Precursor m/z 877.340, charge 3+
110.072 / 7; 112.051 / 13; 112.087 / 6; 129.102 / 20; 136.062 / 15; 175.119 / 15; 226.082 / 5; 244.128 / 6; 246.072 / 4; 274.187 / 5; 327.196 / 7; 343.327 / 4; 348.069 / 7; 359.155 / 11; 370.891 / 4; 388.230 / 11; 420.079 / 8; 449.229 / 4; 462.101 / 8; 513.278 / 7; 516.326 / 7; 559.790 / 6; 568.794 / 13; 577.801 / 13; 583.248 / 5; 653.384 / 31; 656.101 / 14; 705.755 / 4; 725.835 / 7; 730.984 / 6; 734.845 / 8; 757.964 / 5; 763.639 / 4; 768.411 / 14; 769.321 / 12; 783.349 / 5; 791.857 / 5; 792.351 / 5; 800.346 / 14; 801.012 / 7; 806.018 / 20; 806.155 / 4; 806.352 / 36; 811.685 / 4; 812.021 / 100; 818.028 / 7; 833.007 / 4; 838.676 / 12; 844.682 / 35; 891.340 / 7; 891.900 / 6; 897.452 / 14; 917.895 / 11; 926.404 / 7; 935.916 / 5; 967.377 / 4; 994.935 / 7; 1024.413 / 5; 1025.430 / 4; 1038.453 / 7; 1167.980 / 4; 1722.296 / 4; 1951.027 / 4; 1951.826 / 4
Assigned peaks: 110.072 [immonium H], 112.087 [immonium R-NH3], 175.119 [y1], 244.128 [b2], 274.187 [y2], 327.196 [y5++], 359.155 [b3], 388.230 [y3], 449.229 [y7++], 513.278 [y8++], 516.326 [y4], 568.794 [y9-H2O++], 577.801 [y9++], 583.248 [b5], 653.384 [y5], 757.964 [y18+++], 768.411 [y6], 791.857 [y13-H3PO4++], 792.351 [y13-H3PO4++ isotope], 844.682 [p-H3PO4+++], 891.900 [y15-H3PO4++], 897.452 [y7], 967.377 [b9-H3PO4]
Peptide candidates:
1) KDDSHS[Phospho]AEDS[Phospho]EDEKEDHKNVR | 0.90
2) KDDS[Phospho]HSAEDS[Phospho]EDEKEDHKNVR | 0.05
PTMs: phosphorylation on S6 and phosphorylation on S10
Chemical formula: C97H154N32O50P2
Calculated mass: 2628.9967 Da
Protein's organism: Homo sapiens
Residues the ladder does not order: K1-D2, S4-H5, S6-D12

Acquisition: The sample was prepared from Homo sapiens. The sample: material: cultured cells (cell line). Instrument | Q Exactive HF.